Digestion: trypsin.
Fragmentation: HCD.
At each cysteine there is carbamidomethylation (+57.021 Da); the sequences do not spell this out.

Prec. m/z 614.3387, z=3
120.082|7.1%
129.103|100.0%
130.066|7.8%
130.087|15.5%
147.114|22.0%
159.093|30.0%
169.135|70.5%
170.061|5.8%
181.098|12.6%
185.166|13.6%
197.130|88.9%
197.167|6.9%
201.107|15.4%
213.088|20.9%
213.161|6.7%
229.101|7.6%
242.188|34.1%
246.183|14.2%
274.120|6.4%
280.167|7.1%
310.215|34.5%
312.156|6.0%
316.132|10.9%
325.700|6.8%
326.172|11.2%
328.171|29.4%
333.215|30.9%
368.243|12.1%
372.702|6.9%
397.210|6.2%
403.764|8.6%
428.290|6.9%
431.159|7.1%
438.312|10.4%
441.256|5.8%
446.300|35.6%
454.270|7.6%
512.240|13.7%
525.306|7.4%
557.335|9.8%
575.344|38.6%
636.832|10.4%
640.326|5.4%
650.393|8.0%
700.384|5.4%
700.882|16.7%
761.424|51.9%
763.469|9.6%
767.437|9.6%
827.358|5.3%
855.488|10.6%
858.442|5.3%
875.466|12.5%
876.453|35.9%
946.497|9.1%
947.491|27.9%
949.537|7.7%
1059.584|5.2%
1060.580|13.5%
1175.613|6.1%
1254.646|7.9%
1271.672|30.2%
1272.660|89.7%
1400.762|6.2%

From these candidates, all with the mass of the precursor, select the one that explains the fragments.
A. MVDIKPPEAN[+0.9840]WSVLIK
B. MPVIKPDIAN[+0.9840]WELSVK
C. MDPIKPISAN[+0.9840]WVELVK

Answer: B

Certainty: confident
Ions assigned: 129.103: y1-H2O+ | 1272.660: y11+ | 197.130: internal PV | 169.135: internal PV-CO | 761.424: y6+ | 575.344: y5+ | 876.453: y7+ | 446.300: y4+ | 310.215: internal PVI | 242.188: internal IK | 333.215: y3+ | 159.093: Imm-W | 328.171: b3+ | 947.491: y8+ | 147.114: y1+ | 213.088: internal PD | 700.882: y12++ | 130.087: y1-NH3+ | 201.107: a2+ | 246.183: y2+ | 512.240: internal PDIAN[+0.9840] | 185.166: internal VI-CO | 1060.580: y9+ | 326.172: internal PDI | 316.132: internal WE | 855.488: y15++ | 636.832: y11++ | 438.312: internal PVIK | 557.335: y5-H2O+ | 650.393: internal PVIKPD | 1254.646: y11-H2O+ | 229.101: b2+ | 454.270: internal IKPD | 431.159: internal N[+0.9840]WE | 372.702: y6-NH3++ | 428.290: y4-H2O+ | 213.161: internal VI | 1400.762: y12+ | 397.210: internal PDIA | 1175.613: y10+ | 441.256: b4+ | 858.442: y7-H2O+